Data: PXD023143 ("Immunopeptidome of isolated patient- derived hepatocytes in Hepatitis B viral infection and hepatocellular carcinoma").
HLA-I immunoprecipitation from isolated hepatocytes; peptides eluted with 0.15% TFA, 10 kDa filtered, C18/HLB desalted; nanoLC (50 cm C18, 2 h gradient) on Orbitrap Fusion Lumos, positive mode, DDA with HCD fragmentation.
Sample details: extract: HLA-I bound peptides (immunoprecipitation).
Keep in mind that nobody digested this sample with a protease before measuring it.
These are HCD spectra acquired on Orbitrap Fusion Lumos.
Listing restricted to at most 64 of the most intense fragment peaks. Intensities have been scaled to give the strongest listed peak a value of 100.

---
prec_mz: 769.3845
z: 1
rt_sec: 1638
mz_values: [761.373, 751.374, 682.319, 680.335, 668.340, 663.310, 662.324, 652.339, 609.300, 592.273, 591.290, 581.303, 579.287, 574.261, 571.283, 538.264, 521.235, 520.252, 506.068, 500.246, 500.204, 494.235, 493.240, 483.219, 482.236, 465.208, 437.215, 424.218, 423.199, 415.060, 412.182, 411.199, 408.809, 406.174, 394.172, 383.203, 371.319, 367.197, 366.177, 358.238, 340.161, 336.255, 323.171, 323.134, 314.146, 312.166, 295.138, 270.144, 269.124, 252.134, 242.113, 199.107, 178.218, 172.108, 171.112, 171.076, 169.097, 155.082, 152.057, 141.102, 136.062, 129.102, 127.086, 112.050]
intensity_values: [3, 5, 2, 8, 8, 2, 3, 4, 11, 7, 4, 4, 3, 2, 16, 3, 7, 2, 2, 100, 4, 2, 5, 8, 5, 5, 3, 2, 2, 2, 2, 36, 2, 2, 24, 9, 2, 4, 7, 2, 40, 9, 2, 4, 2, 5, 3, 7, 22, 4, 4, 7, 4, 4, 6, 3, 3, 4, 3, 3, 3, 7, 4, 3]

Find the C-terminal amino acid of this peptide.
Alanine (A).

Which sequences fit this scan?
TPAPGNAAA
Conf.: 0.99

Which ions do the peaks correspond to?
500.246 y6, 571.283 y7 +A, 668.340 y8 +P, 199.107 b2 +TP, 270.144 b3 +A, 367.197 b4 +P, 424.218 b5 +G, 538.264 b6 +N, 609.300 b7 +A, 680.335 b8 +A, 483.219 y6-NH3, 520.252 b6-H2O, 521.235 b6-NH3, 591.290 b7-H2O, 592.273 b7-NH3, 662.324 b8-H2O, 663.310 b8-NH3, 171.112 a2, 581.303 a7, 652.339 a8, 751.374 prec-H2O, 127.086 int. PG-CO, 141.102 int. PA-CO, 155.082 int. PG, 169.097 int. PA, 269.124 int. PGN, 314.146 int. GNAA, 323.171 int. PAPG, 340.161 int. APGN, 411.199 int. PGNAA, 437.215 int. PAPGN

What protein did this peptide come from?
BTB/POZ domain-containing protein 2 (BTBD2, Q9BX70), residues 35 to 43.

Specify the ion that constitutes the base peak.
m/z 500.246: y6, the last 6 residues (PGNAAA), charge 1+.